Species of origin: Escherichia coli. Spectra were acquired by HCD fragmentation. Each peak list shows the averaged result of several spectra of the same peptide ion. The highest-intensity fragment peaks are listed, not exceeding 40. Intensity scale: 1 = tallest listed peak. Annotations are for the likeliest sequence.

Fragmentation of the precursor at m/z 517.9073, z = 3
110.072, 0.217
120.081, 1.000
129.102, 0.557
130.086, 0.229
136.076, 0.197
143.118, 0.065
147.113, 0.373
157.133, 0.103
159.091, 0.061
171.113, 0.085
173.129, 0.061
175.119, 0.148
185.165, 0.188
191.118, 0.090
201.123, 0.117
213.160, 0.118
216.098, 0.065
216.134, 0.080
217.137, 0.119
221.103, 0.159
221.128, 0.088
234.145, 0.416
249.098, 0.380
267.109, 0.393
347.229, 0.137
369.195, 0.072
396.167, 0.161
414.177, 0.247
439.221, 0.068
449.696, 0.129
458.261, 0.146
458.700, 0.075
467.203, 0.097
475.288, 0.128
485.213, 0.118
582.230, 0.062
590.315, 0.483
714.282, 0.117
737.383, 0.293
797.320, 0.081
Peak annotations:
mz,ion
110.072,imm(H)
120.081,imm(F)
129.102,y1-H2O
130.086,y1-NH3
147.113,y1
173.129,int(IS-CO)
201.123,int(IS)
216.098,int(GGT)
216.134,y2-H2O
234.145,y2
249.098,b2-H2O
267.109,b2
347.229,y3
369.195,y6++
396.167,b3-H2O
414.177,b3
439.221,y8-H2O++
458.261,y4-NH3
467.203,b4-H2O
475.288,y4
485.213,b4
582.230,b5-H2O
590.315,y5
714.282,b7
737.383,y6
797.320,b8-H2O
Shortlist:
1. EHFAN(deam)GGTFDQISK (confidence 0.99)
Modified residues: deamidation on N5
Theoretical neutral mass: 1550.7001 Da
Protein match: Sulfate-binding protein (sbp, P0AG78)
Position in protein: 315-328
Order not shown by the fragments: E1-H2, N5-G7